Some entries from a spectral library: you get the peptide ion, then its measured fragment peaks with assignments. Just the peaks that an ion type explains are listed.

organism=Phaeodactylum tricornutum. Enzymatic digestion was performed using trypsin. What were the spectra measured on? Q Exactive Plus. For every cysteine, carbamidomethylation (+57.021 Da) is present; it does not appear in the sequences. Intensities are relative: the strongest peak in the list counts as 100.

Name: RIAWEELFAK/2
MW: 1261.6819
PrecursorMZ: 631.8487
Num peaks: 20
102.055 25 immonium E
120.081 100 immonium F
129.102 61 y1-18
130.086 33 y1-17
147.112 53 y1
157.133 15 internal IA-28
185.128 18 internal IA
200.139 12 y2-18
201.123 10 y2-17
218.149 44 y2
365.217 24 y3
656.350 12 b5
757.398 7 a6
785.391 58 b6
870.479 13 a7
898.475 47 b7
1017.549 23 a8
1045.543 25 b8
1088.588 19 a9
1116.581 15 b9
Estimated confidence: very strong, 99%

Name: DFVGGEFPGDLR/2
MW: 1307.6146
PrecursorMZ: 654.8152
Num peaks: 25
115.050 2 internal GG
120.081 15 immonium F
129.102 2 internal VG-28
157.097 3 internal VG
175.118 11 y1
187.071 3 internal GE
214.118 3 internal VGG
235.107 100 a2
244.092 6 internal GGE
263.102 68 b2
270.107 3 internal PGD
277.117 2 internal EF
288.202 65 y2
343.160 4 internal VGGE
362.169 4 b3
391.158 3 internal GGEF
460.250 2 y4
540.276 6 y5-17
557.302 33 y5
704.370 23 y6
833.411 5 y7
890.433 16 y8
930.430 2 y9-17
947.455 69 y9
1046.524 12 y10
Estimated confidence: very strong, 99%

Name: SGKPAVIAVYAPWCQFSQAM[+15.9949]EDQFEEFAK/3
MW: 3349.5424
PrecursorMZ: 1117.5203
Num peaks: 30
256.144 37 internal PW-28
268.164 58 internal PAV
284.138 47 internal PW
289.095 31 internal CQ
365.216 62 y3
381.246 39 internal PAVI
444.169 48 internal PWC
452.283 47 internal PAVIA
494.259 43 y4
540.313 57 b6
551.353 42 internal PAVIAV
572.226 61 internal PWCQ
623.298 41 y5
653.396 54 b7
719.291 32 internal PWCQF
724.431 63 b8
770.369 44 y6
823.498 82 b9
898.427 34 y7
986.574 35 b10
1013.442 43 y8
1057.604 100 b11
1142.486 59 y9
1225.538 42 y10-64
1289.523 51 y10
1296.572 58 y11-64
1360.567 77 y11
1511.660 39 y13-64
1575.650 54 y13
1722.740 30 y14
Estimated confidence: very strong, 99%